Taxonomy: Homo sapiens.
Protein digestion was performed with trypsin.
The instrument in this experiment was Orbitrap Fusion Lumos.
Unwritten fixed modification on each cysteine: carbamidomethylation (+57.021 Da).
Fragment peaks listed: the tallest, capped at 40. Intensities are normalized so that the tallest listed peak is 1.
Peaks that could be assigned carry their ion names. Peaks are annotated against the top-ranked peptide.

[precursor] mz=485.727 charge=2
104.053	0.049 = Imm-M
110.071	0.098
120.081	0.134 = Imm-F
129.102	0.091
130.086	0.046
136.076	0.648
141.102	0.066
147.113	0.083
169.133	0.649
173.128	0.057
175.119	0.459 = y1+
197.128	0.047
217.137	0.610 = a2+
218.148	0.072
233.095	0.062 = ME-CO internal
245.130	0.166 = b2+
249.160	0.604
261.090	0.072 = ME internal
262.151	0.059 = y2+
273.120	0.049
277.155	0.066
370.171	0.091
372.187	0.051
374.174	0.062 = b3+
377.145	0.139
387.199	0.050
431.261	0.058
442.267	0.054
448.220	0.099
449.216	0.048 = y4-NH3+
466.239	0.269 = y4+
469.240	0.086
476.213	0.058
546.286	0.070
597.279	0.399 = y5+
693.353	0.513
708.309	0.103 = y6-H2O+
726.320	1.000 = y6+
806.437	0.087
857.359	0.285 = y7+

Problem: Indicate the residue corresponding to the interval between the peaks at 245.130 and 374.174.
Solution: Peak-to-peak difference 129.044; matches glutamate (E), residue mass 129.043.

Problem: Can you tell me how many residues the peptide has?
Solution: 8 residues.

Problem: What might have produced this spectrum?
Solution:
1) LMEMGFSR | 0.99
Another precursor seems to contribute: YIFDNVAK (2+), giving y1+ 147.113, y2+ 218.148, b2+ 277.155, y4+ 431.261, y5+ 546.286, y6+ 693.353, y7+ 806.437